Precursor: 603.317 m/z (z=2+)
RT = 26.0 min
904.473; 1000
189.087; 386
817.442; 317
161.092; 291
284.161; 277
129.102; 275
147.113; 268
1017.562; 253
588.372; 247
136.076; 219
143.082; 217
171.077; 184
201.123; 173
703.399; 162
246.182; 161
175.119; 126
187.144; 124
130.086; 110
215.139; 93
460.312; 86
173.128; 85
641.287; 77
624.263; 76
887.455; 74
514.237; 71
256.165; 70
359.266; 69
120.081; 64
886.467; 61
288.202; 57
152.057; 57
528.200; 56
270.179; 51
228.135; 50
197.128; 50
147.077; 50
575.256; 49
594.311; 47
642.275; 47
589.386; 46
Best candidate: STISNDGATIVK
How sure: good
Alternatives: none in contention
Share of listed intensity explained: 77%
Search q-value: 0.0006
Fragment annotation: y1-H2O at 129.102; y1-NH3 at 130.086; y1 at 147.113; a2 at 161.092; b2-H2O at 171.077; internal IS-CO at 173.128; internal TI-CO at 187.144; b2 at 189.087; internal TI-H2O at 197.128; internal IS at 201.123; internal TI at 215.139; y2 at 246.182; b3-H2O at 284.161; y3 at 359.266; y4 at 460.312; y6 at 588.372; y7 at 703.399; y8 at 817.442; y9-H2O at 886.467; y9-NH3 at 887.455; y9 at 904.473; y10 at 1017.562

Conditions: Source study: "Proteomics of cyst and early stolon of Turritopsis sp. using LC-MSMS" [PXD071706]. Recorded for this sample: organism: Turritopsis sp; material: cyst; treatment: mechanical injury. Proteolytic enzyme: trypsin. MS/MS on LTQ Orbitrap, fragmentation by HCD.